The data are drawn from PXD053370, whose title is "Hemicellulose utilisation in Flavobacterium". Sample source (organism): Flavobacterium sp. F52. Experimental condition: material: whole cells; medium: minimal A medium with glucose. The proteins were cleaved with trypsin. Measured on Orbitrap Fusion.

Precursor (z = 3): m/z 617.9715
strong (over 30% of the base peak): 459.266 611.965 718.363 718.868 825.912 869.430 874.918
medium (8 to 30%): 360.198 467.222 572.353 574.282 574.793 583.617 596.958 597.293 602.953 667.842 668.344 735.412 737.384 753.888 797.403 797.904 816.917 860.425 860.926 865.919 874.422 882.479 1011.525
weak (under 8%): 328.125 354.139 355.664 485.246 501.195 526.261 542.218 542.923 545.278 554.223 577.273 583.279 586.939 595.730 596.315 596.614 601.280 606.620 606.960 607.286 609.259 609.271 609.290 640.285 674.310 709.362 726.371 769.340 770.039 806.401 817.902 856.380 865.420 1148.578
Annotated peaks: 825.912 is y15++; 869.430 is y16++; 718.868 is y12++ M+1; 718.363 is y12++; 611.965 is parent-H2O+++; 459.266 is y4; 572.353 is y5; 882.479 is y7; 735.412 is y6; 753.888 is y13++; 797.904 is y14++ M+1; 797.403 is y14++; 574.793 is y9++; 1011.525 is y8; 860.926 is y16-NH3++; 668.344 is y11++ M+1; 667.842 is y11++; 860.425 is y16-H2O++; 816.917 is y15-H2O++; 360.198 is y3; 354.139 is internal SHE; 709.362 is y12-H2O++; 501.195 is b6-NH3; 328.125 is b4-H2O; 1148.578 is y9
Peptide candidates:
#1 NSGSATVSHEFYLVNAR (99%)
Mods: none
Formula: C80H122N24O27
Calculated monoisotopic mass: 1850.8911 Da
Precursor error: +0.8 ppm
Share of listed intensity explained: 64%
Backbone bonds with an ion: 13 of 16
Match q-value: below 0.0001
Residues whose order the peaks leave open: V7-S8, N15-R17